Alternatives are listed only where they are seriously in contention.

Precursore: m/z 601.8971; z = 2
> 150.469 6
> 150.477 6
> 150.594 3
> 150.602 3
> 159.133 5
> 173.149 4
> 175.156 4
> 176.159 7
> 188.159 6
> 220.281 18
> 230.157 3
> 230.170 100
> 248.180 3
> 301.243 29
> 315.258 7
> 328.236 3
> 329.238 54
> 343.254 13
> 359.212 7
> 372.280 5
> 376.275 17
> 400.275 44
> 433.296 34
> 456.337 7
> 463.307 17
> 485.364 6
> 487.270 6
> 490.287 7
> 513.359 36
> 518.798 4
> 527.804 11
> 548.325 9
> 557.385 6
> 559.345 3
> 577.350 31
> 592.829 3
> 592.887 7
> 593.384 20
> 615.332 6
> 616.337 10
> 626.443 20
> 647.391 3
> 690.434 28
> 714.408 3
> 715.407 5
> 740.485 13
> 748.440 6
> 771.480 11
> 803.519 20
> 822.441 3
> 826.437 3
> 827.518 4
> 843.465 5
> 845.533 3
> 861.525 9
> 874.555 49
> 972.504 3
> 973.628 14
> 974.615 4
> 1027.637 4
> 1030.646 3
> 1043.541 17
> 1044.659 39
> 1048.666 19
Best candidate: [+229.1629]-VALLNSK[+229.1629]
Assignment confidence: very high
Modifications: a TMT 6/10/11-plex tag on the N-terminus and a TMT 6/10/11-plex tag on K7; Calculated monoisotopic mass: 1201.7800 Da; Precursor error: -0.3 ppm; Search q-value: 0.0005; Source protein: Threonine synthase (thrC, A0A6P1ZHD2); Neutral mass: 1201.780 Da; Residues the ladder does not order: none
Annotation:
230.170: cleaved tag
329.238: b1
874.555: y6
400.275: b2
513.359: b3
577.350: y3
301.243: a1
690.434: y4
593.384: precursor-NH3++
803.519: y5
626.443: b4
463.307: y2
376.275: y1
740.485: b5
592.887: precursor-H2O++
485.364: a3
372.280: a2
827.518: b6
559.345: y3-H2O

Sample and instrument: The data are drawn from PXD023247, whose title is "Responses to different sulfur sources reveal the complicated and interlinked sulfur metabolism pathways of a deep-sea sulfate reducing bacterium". This one is from Oceanidesulfovibrio marinus. Sample details: run type: fraction series; strain: CS1; material: cells. Cleaved with trypsin. Mass spectrometer Q Exactive Plus, fragmentation HCD.